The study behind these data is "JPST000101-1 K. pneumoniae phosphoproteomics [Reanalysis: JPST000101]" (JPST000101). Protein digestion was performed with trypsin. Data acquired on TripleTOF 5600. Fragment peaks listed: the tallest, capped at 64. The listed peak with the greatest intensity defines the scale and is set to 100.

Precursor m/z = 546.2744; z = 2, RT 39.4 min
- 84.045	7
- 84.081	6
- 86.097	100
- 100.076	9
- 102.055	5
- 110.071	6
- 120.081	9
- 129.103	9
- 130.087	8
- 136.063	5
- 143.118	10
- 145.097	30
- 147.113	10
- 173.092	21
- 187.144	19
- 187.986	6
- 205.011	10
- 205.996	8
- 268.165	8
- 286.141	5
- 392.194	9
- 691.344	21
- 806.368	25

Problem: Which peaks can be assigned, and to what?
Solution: y_1 = 147.113, y_3 = 392.194, y_6 = 691.344, y_7 = 806.368, b_2 = 173.092, y_1-H2O = 129.103, y_1-NH3 = 130.087, b_3-H2O = 268.165, a_2 = 145.097, int IDG = 286.141, Imm-E-H2O = 84.045, Imm-K-NH3 = 84.081, Imm-L/I = 86.097, Imm-E = 102.055

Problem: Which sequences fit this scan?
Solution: ATIDGLENMK
Reliability: very strong
Alternatives: n/a

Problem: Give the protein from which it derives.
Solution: Small ribosomal subunit protein uS5 (rpsE, A6TEV5), residues 139 to 148.

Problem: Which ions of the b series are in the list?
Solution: b2.

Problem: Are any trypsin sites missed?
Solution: Missed sites: 0.

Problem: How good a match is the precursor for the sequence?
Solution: The calculated m/z comes out at 546.2737, for an error of +1.3 ppm.